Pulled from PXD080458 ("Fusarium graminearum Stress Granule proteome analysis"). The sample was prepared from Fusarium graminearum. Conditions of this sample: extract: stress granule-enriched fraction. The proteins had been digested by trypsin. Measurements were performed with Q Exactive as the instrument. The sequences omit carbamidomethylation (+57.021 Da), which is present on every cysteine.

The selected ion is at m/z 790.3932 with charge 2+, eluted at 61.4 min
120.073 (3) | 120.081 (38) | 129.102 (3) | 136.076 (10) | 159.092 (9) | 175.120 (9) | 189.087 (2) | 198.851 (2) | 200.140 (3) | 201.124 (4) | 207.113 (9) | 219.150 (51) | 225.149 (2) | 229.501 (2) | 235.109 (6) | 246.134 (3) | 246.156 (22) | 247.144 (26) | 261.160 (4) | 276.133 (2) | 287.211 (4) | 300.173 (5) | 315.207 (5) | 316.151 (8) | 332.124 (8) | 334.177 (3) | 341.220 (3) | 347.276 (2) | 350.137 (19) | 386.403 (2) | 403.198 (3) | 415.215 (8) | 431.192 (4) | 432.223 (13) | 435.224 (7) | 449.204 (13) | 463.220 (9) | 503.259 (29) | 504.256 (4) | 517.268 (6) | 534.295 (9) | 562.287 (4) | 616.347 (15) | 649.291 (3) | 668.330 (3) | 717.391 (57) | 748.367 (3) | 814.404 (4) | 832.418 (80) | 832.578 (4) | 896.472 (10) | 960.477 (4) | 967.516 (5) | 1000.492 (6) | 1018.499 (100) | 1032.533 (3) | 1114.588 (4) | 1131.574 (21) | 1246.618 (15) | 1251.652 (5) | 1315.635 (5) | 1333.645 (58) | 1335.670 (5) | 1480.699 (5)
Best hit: VFSDLWDTIAGEAR 99%
PTMs: none
Elemental formula: C71H106N18O23
Calculated mass: 1578.7678 Da
Intensity explained: 84%
Backbone bonds with an ion: 12 of 13
From protein: Uncharacterized protein (FUG_LOCUS407377, A0A4U9EZ64)
Residues: 210-223
Organism: Gibberella zeae
Measured neutral mass: 1578.772 Da
Order taken from the database: G11-E12
Peak labels: 120.081 [immonium F], 159.092 [immonium W], 175.120 [y1], 207.113 [internal-FS-CO], 219.150 [a2], 235.109 [internal-FS], 246.156 [y2], 247.144 [b2], 300.173 [internal-LW], 316.151 [internal-SDL], 332.124 [internal-FSD-H2O], 334.177 [b3], 350.137 [internal-FSD], 431.192 [b4-H2O], 432.223 [y4], 449.204 [b4], 463.220 [internal-FSDL], 503.259 [y5], 534.295 [a5], 562.287 [b5], 616.347 [y6], 717.391 [y7], 748.367 [b6], 814.404 [y8-H2O], 832.418 [y8], 1000.492 [y9-H2O], 1018.499 [y9], 1131.574 [y10], 1246.618 [y11], 1315.635 [y12-H2O], 1333.645 [y12], 1480.699 [y13]